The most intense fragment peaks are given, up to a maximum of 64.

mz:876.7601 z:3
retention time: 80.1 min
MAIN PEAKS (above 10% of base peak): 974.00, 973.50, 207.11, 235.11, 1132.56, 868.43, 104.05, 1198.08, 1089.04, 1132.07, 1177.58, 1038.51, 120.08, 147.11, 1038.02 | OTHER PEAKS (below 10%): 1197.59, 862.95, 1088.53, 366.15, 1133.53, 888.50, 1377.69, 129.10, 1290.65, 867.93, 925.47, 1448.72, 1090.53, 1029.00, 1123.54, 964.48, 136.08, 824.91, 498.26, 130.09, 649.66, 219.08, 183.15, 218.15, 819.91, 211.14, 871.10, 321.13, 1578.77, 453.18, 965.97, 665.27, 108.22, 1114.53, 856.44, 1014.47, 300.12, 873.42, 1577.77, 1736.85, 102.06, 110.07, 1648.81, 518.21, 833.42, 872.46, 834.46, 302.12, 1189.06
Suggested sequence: SFMSTEPLSAEASLSSDSQRLGEAK [99%]
Precursor error: +7.6 ppm; Explained intensity: 81%; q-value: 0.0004; Source protein: RUN domain-containing protein 3A (Rundc3a, O08576); Protein positions: 366-390; Taxon: Mus musculus; Observed mass: 2627.258 Da; Peptide ends: one end was not made by the enzyme; Residues whose order the peaks leave open: S1-F2, P7-L8, S15-D17, S18-E23
Explained peaks: 147.11 [y1 +K], 218.15 [y2 +A], 888.50 [y8], 1177.58 [y11 +SSD], 1290.65 [y12 +L], 1377.69 [y13 +S], 1448.72 [y14 +A], 1577.77 [y15 +E], 1648.81 [y16 +A], 824.91 [y16^2], 868.43 [y17^2 +S], 973.50 [y19^2 +PL], 1038.02 [y20^2 +E], 1088.53 [y21^2 +T], 1132.07 [y22^2 +S], 1197.59 [y23^2 +M], 235.11 [b2 +SF], 366.15 [b3 +M], 453.18 [b4 +S], 129.10 [y1-H2O], 130.09 [y1-NH3], 964.48 [y19-H2O^2], 1029.00 [y20-H2O^2], 1123.54 [y22-NH3^2], 1189.06 [y23-NH3^2], 665.27 [b6-H2O], 207.11 [a2], 183.15 [int. PL-CO], 211.14 [int. PL], 219.08 [int. MS], 498.26 [int. PLSAE], 102.06 [imm(E)], 104.05 [imm(M)], 120.08 [imm(F)], 974.00 [y19^2 isotope], 1089.04 [y21^2 isotope], 1132.56 [y22^2 isotope], 1578.77 [y15 isotope]

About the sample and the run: Taxonomy: Mus musculus. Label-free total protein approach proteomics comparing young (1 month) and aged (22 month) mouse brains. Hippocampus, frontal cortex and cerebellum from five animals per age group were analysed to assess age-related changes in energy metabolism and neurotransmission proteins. The enzyme used for digestion was trypsin. Data were collected with HCD fragmentation on Q Exactive HF.